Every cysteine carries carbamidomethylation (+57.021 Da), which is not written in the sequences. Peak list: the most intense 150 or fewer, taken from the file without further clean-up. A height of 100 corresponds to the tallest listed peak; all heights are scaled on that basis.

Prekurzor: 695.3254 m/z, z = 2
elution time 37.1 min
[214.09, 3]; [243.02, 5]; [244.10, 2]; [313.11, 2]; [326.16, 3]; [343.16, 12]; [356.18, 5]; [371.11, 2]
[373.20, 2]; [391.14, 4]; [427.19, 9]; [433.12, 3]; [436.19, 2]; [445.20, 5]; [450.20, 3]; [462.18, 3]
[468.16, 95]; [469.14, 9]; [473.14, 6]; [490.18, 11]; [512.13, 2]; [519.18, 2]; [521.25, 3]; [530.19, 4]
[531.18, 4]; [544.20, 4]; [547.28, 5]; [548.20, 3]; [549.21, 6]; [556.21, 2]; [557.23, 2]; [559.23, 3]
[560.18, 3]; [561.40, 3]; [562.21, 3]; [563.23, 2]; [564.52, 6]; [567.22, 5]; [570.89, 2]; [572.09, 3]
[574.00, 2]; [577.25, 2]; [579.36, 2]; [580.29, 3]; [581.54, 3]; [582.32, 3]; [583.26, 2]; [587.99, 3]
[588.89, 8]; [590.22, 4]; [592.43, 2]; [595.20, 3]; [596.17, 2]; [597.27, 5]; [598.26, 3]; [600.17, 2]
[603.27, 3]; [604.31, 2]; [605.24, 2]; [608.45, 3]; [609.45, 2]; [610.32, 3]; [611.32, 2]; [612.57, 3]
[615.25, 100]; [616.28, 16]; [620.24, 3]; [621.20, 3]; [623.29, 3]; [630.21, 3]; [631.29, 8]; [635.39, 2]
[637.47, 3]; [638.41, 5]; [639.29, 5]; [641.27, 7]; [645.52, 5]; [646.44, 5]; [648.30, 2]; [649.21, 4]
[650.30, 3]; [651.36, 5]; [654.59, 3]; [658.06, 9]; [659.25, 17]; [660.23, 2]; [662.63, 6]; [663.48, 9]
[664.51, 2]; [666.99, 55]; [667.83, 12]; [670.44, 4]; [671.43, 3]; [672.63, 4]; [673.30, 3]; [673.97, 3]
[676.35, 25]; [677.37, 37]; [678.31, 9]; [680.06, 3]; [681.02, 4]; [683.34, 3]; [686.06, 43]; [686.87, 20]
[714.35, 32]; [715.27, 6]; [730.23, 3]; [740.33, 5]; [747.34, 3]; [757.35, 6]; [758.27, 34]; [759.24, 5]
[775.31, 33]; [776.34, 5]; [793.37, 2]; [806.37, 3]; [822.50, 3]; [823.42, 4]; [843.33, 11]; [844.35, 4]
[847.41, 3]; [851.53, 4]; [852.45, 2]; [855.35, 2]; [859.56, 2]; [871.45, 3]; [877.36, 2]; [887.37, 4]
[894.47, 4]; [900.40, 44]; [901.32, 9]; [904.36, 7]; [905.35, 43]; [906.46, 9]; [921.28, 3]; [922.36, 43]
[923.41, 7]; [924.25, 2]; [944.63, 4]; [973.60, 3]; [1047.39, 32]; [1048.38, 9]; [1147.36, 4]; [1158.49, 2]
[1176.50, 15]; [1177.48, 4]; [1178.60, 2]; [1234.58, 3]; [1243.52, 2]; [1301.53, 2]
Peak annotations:
ion	m/z
y5	615.25
y4	468.16
y8	900.40
prec-H2O²⁺	686.06
b8-NH3	905.35
b8	922.36
b7-NH3	758.27
b7	775.31
y6	714.35
y9	1047.39
b6	676.35
b6-NH3	659.25
y5 M+1	616.28
y10	1176.50
b3	343.16
b4	490.18
y7	843.33
b8-NH3 M+1	906.46
y4 M+1	469.14
y8 M+1	901.32
y9 M+1	1048.38
y10²⁺	588.89
b8-H2O	904.36
b8 M+1	923.41
b7-H2O	757.35
b4-NH3	473.14
y6 M+1	715.27
b7 M+1	776.34
b7-NH3 M+1	759.24
y2	243.02
y5-H2O	597.27
b5	547.28
b5-NH3	530.19
y10 M+1	1177.48
y7 M+1	844.35
a4	462.18
y4-H2O	450.20
b3-NH3	326.16
b2	214.09
b11	1234.58
b6-NH3 M+1	660.23
y3	371.11
a5	519.18
y10-H2O	1158.49
Best candidate: VNEFGEVFPQSH [0.99]
Mods: none | Calculated mass: 1388.6361 Da | Bond coverage: 10 of 11 | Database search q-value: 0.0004 | Peptide ends: one end was not made by the enzyme | Stretches of unproven order: V1-N2

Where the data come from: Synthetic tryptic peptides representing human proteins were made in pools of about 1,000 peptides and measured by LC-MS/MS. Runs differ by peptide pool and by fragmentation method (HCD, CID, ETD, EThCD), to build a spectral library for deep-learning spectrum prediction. The instrument in this experiment was Orbitrap Fusion ETD; ions were fragmented by CID. Fragment m/z values are accurate only to about 0.5. Material: synthetic peptides.